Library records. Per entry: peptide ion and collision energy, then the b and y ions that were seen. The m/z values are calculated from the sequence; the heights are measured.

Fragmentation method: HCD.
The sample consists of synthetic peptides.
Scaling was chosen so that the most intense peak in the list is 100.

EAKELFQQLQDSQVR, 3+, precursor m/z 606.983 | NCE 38
{175.119, 30} [y1]
{201.087, 2} [b2]
{274.187, 12} [y2]
{329.182, 5} [b3]
{402.246, 8} [y3]
{423.721, 2} [b7++]
{458.225, 14} [b4]
{489.278, 85} [y4]
{571.309, 13} [b5]
{604.305, 73} [y5]
{681.362, 2} [y11++]
{718.377, 11} [b6]
{732.363, 100} [y6]
{845.448, 45} [y7]
{846.436, 20} [b7]
{973.506, 13} [y8]
{974.494, 9} [b8]
{1101.565, 1} [y9]

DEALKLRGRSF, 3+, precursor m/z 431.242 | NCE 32
{166.086, 12} [y1]
{245.077, 17} [b2]
{311.675, 1} [y5++]
{316.114, 3} [b3]
{368.217, 6} [y6++]
{432.264, 16} [y7++]
{466.241, 3} [y4]
{488.806, 29} [y8++]
{520.304, 3} [b9++]
{524.325, 100} [y9++]
{588.846, 12} [y10++]

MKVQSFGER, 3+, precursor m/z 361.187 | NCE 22
{175.119, 9} [y1]
{181.095, 2} [y3++]
{254.629, 4} [y4++]
{260.143, 2} [b2]
{287.655, 2} [b5++]
{298.145, 2} [y5++]
{304.162, 4} [y2]
{361.183, 100} [y3]
{475.756, 46} [y8++]
{508.251, 17} [y4]
{574.302, 5} [b5]
{595.283, 12} [y5]
{723.342, 5} [y6]
{822.410, 3} [y7]

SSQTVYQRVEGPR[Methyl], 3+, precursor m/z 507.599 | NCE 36
{172.108, 2} [y3++]
{175.071, 12} [b2]
{189.135, 6} [y1]
{343.209, 15} [y3]
{364.214, 7} [y6++]
{404.178, 2} [b4]
{428.243, 17} [y7++]
{472.251, 5} [y4]
{509.775, 70} [y8++]
{559.309, 49} [y9++]
{571.320, 6} [y5]
{609.833, 100} [y10++]
{673.862, 42} [y11++]
{717.378, 7} [y12++]

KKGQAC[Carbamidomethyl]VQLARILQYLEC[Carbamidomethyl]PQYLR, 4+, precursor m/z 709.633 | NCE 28
{129.102, 5} [b2++]
{175.119, 7} [y1]
{257.197, 1} [b2]
{288.203, 5} [y2]
{337.176, 2} [b6++]
{338.692, 36} [y5++]
{386.710, 5} [b7++]
{414.236, 1} [b11+++]
{418.708, 22} [y6++]
{450.740, 6} [b8++]
{451.266, 11} [y3]
{451.931, 2} [b12+++]
{483.229, 2} [y7++]
{489.626, 3} [b13+++]
{507.282, 3} [b9++]
{513.314, 1} [b5]
{532.312, 38} [b14+++]
{539.771, 2} [y8++]
{579.325, 8} [y4]
{586.666, 17} [b15+++]
{620.851, 2} [b11++]
{624.361, 3} [b16+++]
{667.375, 5} [b17+++]
{673.345, 2} [b6]
{676.378, 100} [y5]
{677.393, 38} [b12++]
{720.719, 1} [b18+++]
{733.935, 19} [b13++]
{772.413, 2} [b7]
{797.964, 76} [b14++]
{836.408, 42} [y6]
{850.110, 1} [b21+++]
{879.496, 88} [b15++]
{911.985, 5} [y14++]
{936.038, 30} [b16++]
{965.451, 39} [y7]
{968.527, 8} [y15++]
{1000.559, 39} [b17++]
{1032.557, 6} [y16++]
{1078.535, 5} [y8]
{1080.574, 9} [b18++]
{1082.091, 3} [y17++]
{1241.598, 2} [y9]

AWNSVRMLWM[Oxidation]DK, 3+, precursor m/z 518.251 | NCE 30
{147.113, 8} [y1]
{258.124, 27} [b2]
{262.140, 8} [y2]
{409.175, 5} [y3]
{498.244, 2} [y7++]
{547.778, 4} [y8++]
{591.294, 17} [y9++]
{595.254, 5} [y4]
{648.315, 100} [y10++]
{741.355, 19} [y11++]
{839.379, 2} [y6]

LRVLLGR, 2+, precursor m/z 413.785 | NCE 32
{175.119, 34} [y1]
{232.140, 13} [y2]
{270.192, 19} [b2]
{345.224, 20} [y3]
{357.243, 16} [y6++]
{369.261, 7} [b3]
{458.309, 45} [y4]
{482.345, 29} [b4]
{557.377, 100} [y5]
{595.429, 29} [b5]
{652.450, 25} [b6]

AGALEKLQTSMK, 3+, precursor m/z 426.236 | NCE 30
{129.066, 62} [b2]
{147.113, 40} [y1]
{200.103, 21} [b3]
{278.153, 16} [y2]
{313.187, 2} [b4]
{365.185, 15} [y3]
{418.239, 36} [y7++]
{466.233, 33} [y4]
{482.760, 35} [y8++]
{539.302, 70} [y9++]
{574.821, 49} [y10++]
{594.292, 29} [y5]
{603.332, 100} [y11++]
{683.409, 2} [b7]
{707.376, 74} [y6]
{835.471, 52} [y7]
{964.513, 37} [y8]
{1077.597, 5} [y9]

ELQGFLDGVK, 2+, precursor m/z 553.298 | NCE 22
{147.113, 13} [y1]
{243.134, 18} [b2]
{246.181, 1} [y2]
{303.203, 10} [y3]
{371.193, 9} [b3]
{418.230, 20} [y4]
{428.214, 2} [b4]
{432.235, 48} [y8++]
{488.777, 5} [y9++]
{531.314, 55} [y5]
{575.282, 2} [b5]
{678.382, 15} [y6]
{735.404, 100} [y7]
{863.462, 35} [y8]
{959.483, 1} [b9]

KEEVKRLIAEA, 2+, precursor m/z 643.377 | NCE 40
{219.098, 8} [y2]
{258.145, 22} [b2]
{290.135, 8} [y3]
{385.730, 6} [b6++]
{387.187, 11} [b3]
{442.272, 8} [b7++]
{486.256, 8} [b4]
{498.814, 14} [b8++]
{534.332, 14} [b9++]
{579.330, 6} [y10++]
{598.854, 11} [b10++]
{614.351, 11} [b5]
{672.404, 31} [y6]
{770.452, 11} [b6]
{800.499, 69} [y7]
{883.536, 11} [b7]
{899.567, 67} [y8]
{996.620, 6} [b8]
{1028.610, 100} [y9]
{1067.657, 6} [b9]
{1157.652, 97} [y10]